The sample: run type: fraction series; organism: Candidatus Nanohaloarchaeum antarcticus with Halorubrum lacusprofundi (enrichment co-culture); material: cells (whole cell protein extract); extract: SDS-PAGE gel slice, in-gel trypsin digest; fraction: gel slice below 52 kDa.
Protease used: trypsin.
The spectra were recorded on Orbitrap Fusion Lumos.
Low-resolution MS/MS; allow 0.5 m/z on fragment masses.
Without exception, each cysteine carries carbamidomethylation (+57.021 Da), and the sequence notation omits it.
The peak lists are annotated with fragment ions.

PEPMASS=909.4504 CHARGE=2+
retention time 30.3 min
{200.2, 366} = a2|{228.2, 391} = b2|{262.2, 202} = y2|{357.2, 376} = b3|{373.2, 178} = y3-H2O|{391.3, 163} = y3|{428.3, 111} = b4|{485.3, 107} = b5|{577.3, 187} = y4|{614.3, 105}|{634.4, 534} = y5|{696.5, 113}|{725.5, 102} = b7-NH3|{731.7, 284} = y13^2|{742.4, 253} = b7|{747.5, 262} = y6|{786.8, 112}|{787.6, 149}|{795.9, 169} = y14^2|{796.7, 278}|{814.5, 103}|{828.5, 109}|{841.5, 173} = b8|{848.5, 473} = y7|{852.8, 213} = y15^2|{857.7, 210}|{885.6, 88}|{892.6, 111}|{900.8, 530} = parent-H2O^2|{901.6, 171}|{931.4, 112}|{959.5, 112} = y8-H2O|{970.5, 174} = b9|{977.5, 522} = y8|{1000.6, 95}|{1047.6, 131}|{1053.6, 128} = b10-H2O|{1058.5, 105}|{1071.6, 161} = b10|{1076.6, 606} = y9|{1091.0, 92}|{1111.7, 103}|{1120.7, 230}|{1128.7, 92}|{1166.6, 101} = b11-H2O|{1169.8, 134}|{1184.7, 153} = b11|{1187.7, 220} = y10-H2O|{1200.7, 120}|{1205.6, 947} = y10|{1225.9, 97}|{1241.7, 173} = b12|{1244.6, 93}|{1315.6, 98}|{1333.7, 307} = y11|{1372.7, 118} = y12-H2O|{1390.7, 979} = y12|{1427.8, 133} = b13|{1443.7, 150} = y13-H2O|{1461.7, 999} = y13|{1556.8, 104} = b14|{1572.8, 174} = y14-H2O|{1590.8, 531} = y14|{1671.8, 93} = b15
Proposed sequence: NLEAGKEVETLGWEDK
Est. probability: 0.99
Theoretical neutral mass: 1816.8843 Da
Intensity explained: 80%
Cleavages seen: 15 of 15
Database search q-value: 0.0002